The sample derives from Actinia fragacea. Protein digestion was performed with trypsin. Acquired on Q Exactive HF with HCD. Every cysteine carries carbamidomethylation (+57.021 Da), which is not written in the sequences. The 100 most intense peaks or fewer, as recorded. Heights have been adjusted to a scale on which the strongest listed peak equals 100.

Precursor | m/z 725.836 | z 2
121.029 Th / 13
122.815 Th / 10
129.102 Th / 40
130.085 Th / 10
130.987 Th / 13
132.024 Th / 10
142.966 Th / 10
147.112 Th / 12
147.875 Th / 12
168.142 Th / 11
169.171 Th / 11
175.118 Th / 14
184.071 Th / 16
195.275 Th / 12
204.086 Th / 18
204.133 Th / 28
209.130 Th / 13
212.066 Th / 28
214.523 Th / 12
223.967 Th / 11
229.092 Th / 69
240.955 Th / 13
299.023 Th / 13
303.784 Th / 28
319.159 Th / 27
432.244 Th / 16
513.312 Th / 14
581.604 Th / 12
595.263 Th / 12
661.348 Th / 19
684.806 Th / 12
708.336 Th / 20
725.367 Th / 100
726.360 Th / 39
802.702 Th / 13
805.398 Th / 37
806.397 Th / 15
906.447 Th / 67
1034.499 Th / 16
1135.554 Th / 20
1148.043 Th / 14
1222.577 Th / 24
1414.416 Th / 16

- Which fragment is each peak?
  147.112: y1 +K
204.133: y2 +G
319.159: y3 +D
432.244: y4 +I
661.348: y6 +TQ
805.398: y8 +GS
906.447: y9 +T
1034.499: y10 +Q
1135.554: y11 +T
1222.577: y12 +S
229.092: b2 +NN
129.102: y1-18
130.085: y1-17
212.066: b2-17
806.397: y8 isotope

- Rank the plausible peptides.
  1) NNSTQTGSTQIDGK, 90%

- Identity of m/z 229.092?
  Peak at m/z 229.092, assigned b2: the first 2 residues (NN), charge 1+.

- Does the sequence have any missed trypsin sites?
  None present.